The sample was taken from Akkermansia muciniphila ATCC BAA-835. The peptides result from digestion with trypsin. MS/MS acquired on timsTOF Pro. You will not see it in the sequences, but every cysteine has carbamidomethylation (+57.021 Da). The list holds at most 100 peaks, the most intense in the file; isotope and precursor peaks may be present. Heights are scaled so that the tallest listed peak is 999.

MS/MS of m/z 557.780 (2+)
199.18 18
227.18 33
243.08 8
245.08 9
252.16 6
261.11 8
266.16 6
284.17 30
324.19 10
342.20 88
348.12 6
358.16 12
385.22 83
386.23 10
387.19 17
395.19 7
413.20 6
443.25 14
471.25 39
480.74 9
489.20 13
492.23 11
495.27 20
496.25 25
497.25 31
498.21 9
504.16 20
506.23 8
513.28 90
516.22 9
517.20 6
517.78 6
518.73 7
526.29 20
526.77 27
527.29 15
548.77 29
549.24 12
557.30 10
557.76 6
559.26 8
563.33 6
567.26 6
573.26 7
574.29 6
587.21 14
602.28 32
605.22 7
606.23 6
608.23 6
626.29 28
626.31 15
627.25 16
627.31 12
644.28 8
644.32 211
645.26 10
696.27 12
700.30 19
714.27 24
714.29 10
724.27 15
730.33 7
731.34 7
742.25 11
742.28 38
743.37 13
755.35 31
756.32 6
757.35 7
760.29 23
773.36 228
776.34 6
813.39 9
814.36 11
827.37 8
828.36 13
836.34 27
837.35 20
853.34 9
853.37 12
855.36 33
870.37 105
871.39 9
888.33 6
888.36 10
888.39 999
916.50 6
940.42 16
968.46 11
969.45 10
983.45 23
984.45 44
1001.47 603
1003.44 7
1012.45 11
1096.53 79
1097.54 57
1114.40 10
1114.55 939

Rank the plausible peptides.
{"ILDEMQTHK": "99%"}

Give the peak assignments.
199.18 is a2, 227.18 is b2, 245.08 is int DE, 266.16 is y2-H2O, 284.17 is y2, 324.19 is b3-H2O, 342.20 is b3, 358.16 is int LDE, 385.22 is y3, 387.19 is y6++, 471.25 is b4, 489.20 is int LDEM, 492.23 is y8-H2O++, 495.27 is y4-H2O, 496.25 is y4-NH3, 513.28 is y4, 548.77 is p-H2O++, 574.29 is a5, 602.28 is b5, 626.31 is y5-H2O, 627.31 is y5-H2O iso1, 644.32 is y5, 730.33 is b6, 755.35 is y6-H2O, 756.32 is y6-NH3, 773.36 is y6, 813.39 is b7-H2O, 814.36 is b7-NH3, 870.37 is y7-H2O, 888.39 is y7, 968.46 is b8, 983.45 is y8-H2O, 984.45 is y8-NH3, 1001.47 is y8, 1114.55 is p